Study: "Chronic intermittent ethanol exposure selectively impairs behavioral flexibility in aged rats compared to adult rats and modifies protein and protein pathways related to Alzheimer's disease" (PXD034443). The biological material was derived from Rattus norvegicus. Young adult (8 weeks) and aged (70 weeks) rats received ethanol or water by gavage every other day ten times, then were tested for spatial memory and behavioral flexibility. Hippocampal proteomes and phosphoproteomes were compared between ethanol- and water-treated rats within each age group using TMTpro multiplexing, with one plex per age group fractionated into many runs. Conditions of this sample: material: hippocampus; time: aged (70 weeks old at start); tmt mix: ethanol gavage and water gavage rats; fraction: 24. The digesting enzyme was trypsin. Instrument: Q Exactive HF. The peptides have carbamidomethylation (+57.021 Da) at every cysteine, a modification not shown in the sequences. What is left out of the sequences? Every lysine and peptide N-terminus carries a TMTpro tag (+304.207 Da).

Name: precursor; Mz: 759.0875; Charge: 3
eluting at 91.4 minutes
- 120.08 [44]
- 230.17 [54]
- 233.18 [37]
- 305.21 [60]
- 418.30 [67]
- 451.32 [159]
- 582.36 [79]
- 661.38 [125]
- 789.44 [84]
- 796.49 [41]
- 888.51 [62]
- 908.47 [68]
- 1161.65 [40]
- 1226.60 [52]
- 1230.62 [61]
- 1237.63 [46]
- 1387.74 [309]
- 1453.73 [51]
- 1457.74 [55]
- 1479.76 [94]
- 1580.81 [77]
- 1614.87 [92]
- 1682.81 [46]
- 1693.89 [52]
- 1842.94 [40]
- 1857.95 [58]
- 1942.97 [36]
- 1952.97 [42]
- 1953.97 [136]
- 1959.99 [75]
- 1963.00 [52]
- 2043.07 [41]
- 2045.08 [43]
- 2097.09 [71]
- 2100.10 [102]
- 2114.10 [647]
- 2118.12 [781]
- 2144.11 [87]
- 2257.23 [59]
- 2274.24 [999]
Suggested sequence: LQDQVPETIETLMK + a sodium ion in place of a proton (+21.982 Da) (site open)
Confidence in the match: 90%
Runners-up: n/a
Taxon: Rattus norvegicus
Ion assignments:
y9+: 1387.74
y1+: 451.32
b3+: 661.38
b10+: 1479.76
y11+: 1614.87
b4+: 789.44
y2+: 582.36
b11+: 1580.81
b1+: 418.30
b5+: 888.51
tag ion: 305.21
y13+: 1857.95
b12+: 1693.89
b8+: 1237.63
y4+: 796.49